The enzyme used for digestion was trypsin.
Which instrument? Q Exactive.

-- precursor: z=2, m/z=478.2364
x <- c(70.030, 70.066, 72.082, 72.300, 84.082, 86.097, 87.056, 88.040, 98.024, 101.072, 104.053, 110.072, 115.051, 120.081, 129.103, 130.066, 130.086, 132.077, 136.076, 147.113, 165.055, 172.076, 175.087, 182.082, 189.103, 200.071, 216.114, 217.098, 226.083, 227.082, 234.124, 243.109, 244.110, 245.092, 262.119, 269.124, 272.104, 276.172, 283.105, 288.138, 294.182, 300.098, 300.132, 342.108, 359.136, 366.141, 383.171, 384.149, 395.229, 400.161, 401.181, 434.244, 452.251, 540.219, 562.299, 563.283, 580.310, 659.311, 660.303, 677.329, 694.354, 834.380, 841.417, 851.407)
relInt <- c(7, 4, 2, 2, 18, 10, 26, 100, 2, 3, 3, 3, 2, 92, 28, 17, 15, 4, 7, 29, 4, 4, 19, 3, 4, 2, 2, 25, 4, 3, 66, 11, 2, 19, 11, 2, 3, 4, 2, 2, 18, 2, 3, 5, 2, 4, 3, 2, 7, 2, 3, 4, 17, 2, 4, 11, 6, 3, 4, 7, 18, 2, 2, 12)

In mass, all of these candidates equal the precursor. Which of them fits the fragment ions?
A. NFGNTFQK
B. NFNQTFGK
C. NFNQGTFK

C, NFNQGTFK.

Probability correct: 99%
What each peak is:
84.082  immonium K-NH3
87.056  a1
101.072  immonium Q
120.081  immonium F
129.103  y1-H2O
130.086  y1-NH3
147.113  y1
234.124  a2
243.109  internal NQ
244.110  b2-H2O
245.092  b2-NH3
262.119  b2
276.172  y2-H2O
294.182  y2
300.132  internal NQG
359.136  b3-NH3
395.229  y3
401.181  internal NQGT
434.244  y4-H2O
452.251  y4
562.299  y5-H2O
563.283  y5-NH3
580.310  y5
677.329  y6-NH3
694.354  y6
841.417  y7